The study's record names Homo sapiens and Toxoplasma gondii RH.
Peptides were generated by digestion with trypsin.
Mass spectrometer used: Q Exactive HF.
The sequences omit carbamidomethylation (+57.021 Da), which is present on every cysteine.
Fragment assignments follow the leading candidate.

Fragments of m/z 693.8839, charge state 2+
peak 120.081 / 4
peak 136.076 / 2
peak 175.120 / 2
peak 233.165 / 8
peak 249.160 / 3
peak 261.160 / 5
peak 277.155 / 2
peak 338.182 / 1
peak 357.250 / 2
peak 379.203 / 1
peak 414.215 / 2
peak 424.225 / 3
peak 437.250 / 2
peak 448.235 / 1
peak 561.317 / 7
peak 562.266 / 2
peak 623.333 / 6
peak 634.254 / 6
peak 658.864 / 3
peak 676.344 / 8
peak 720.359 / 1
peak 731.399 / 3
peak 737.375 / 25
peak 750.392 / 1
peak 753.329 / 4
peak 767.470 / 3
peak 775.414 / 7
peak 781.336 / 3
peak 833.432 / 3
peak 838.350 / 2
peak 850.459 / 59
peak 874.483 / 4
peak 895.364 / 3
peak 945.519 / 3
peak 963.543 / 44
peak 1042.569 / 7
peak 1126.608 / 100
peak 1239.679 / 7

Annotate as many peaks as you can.
175.12 = y1 | 338.18 = y2 | 437.25 = y3 | 623.33 = y4 | 737.38 = y5 | 850.46 = y6 | 963.54 = y7 | 1126.61 = y8 | 261.16 = b2 | 424.23 = b3 | 833.43 = y6-NH3 | 233.17 = a2 | 249.16 = int. LY-CO | 277.16 = int. LY | 414.22 = int. LNW | 120.08 = imm(F) | 136.08 = imm(Y)

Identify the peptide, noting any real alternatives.
FLYILNWVYR - 99%